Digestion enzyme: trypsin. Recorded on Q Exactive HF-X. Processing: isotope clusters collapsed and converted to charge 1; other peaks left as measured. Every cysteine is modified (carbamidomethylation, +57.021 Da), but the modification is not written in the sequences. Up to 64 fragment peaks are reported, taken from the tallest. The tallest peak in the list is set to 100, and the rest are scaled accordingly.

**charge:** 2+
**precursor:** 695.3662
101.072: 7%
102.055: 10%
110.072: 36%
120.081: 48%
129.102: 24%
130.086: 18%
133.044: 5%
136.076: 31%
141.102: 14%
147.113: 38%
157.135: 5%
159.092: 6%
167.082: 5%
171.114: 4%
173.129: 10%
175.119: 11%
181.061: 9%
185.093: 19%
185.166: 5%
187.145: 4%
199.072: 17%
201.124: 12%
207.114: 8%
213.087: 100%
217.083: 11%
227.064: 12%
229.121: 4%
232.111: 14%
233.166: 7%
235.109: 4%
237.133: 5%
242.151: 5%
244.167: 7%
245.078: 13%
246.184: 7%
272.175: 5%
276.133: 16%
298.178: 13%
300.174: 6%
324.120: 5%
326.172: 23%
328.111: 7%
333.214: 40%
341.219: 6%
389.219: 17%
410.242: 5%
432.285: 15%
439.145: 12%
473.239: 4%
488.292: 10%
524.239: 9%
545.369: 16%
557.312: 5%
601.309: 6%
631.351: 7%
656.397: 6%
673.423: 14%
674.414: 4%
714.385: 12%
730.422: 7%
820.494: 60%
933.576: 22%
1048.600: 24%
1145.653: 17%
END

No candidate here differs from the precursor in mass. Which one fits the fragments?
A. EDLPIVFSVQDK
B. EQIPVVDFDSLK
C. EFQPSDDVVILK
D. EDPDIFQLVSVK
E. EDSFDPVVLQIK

D, which is EDPDIFQLVSVK.

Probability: 99%
Interpreted peaks: 147.113 -> y1, 246.184 -> y2, 333.214 -> y3, 432.285 -> y4, 545.369 -> y5, 673.423 -> y6, 820.494 -> y7, 933.576 -> y8, 1048.600 -> y9, 1145.653 -> y10, 245.078 -> b2, 129.102 -> y1-H2O, 130.086 -> y1-NH3, 656.397 -> y6-NH3, 227.064 -> b2-H2O, 324.120 -> b3-H2O, 439.145 -> b4-H2O, 102.055 -> a1, 217.083 -> a2, 185.093 -> int(DP-CO), 201.124 -> int(DI-CO), 213.087 -> int(DP), 229.121 -> int(DI), 242.151 -> int(QL), 276.133 -> int(FQ), 326.172 -> int(PDI), 328.111 -> int(DPD), 341.219 -> int(QLV), 389.219 -> int(IFQ), 473.239 -> int(PDIF), 714.385 -> int(PDIFQL), 101.072 -> Q immonium, 120.081 -> F immonium